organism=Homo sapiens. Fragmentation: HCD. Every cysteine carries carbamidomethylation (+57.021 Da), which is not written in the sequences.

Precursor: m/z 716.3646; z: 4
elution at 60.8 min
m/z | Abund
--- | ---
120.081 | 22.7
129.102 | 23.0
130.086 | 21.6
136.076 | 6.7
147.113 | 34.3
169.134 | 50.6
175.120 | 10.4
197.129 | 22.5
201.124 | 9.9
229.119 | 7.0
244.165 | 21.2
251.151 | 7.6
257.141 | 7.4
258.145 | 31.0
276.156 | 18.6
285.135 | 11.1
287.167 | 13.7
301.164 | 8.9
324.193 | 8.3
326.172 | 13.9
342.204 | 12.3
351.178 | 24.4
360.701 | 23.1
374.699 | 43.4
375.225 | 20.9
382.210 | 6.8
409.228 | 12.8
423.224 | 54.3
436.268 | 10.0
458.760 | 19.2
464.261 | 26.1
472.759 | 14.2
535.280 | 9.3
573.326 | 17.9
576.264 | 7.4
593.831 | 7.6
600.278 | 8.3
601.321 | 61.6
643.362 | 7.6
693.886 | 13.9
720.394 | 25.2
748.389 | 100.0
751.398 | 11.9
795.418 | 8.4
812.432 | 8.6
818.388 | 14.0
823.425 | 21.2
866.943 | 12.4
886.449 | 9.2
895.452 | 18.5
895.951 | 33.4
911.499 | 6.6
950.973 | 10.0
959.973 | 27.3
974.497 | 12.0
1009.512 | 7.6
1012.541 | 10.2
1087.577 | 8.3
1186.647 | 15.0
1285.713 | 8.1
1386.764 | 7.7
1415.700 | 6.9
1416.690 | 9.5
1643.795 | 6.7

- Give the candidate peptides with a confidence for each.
  GGVHIHFPVEGSGSDTVVIRGPSSDVEK
Conf.: 0.99

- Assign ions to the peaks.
  120.08,imm F
129.10,y1-H2O+
130.09,y1-NH3+
147.11,y1+
169.13,PV-CO internal
197.13,PV internal
201.12,TV internal
229.12,VE internal
251.15,HI internal
257.14,HF-CO internal
258.15,y2-H2O+
276.16,y2+
285.14,HF internal
301.16,b6++
326.17,PVE internal
351.18,b4+
374.70,b7++
375.23,y3+
423.22,b8++
436.27,a5+
464.26,b5+
472.76,b9++
535.28,y10-H2O++
573.33,a6+
593.83,y11++
601.32,b6+
643.36,y12++
693.89,y13++
720.39,a7+
748.39,b7+
751.40,y14++
818.39,y8+
823.43,y16++
866.94,y17++
886.45,y18-H2O++
895.45,y18++
895.95,y18++ iso1
950.97,y19-H2O++
959.97,y19++
974.50,y9+
1009.51,y20++
1087.58,y10+
1186.65,y11+
1285.71,y12+
1386.76,y13+

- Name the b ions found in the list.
  b4, b5, b6, b7, b8 and b9.